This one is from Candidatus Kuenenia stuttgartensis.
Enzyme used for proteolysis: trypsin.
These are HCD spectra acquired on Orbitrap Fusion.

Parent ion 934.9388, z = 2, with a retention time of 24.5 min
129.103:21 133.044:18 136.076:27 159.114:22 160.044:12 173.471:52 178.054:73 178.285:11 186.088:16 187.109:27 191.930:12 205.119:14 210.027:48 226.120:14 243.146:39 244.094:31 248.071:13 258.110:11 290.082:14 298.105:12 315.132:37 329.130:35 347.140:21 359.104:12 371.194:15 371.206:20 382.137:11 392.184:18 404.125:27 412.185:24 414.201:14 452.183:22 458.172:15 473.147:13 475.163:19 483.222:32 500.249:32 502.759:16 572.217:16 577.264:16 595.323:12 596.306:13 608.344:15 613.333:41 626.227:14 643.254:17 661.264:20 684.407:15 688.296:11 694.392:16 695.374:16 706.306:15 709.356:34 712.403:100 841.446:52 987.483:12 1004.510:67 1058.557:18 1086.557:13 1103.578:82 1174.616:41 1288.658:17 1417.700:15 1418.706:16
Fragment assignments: 205.119 is y2 +VS; 452.183 is y4 +C(cam)S; 243.146 is b2 +NK; 371.206 is b3 +Q; 500.249 is b4 +E; 613.333 is b5 +L; 712.403 is b6 +V; 841.446 is b7 +E; 1004.510 is b8 +Y; 502.759 is b8++; 1103.578 is b9 +V; 1174.616 is b10 +A; 1288.658 is b11 +N; 1417.700 is b12 +E; 709.356 is b12++; 187.109 is y2-H2O; 226.120 is b2-NH3; 483.222 is b4-NH3; 595.323 is b5-H2O; 596.306 is b5-NH3; 694.392 is b6-H2O; 695.374 is b6-NH3; 987.483 is b8-NH3; 1086.557 is b9-NH3; 684.407 is a6; 186.088 is int. AN; 244.094 is int. NE; 248.071 is int. C(cam)S; 258.110 is int. QE; 290.082 is int. EC(cam); 315.132 is int. ANE; 329.130 is int. C(cam)SV-H2O; 347.140 is int. C(cam)SV; 371.194 is int. QEL; 392.184 is int. VEY; 404.125 is int. NEC(cam); 414.201 is int. VANE; 475.163 is int. ANEC(cam); 133.044 is Imm-C(cam); 136.076 is Imm-Y; 1418.706 is b12 13C
Candidates:
* NKQELVEYVANEC(cam)SVS | 99%
PTMs: carbamidomethylation on C13
Monoisotopic mass: 1867.8622 Da
Precursor error: +0.5 ppm
Cleavages seen: 12 of 15
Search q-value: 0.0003
Peptide ends: one end was not made by the enzyme
Residues the ladder does not order: N1-K2, C13-S14, V15-S16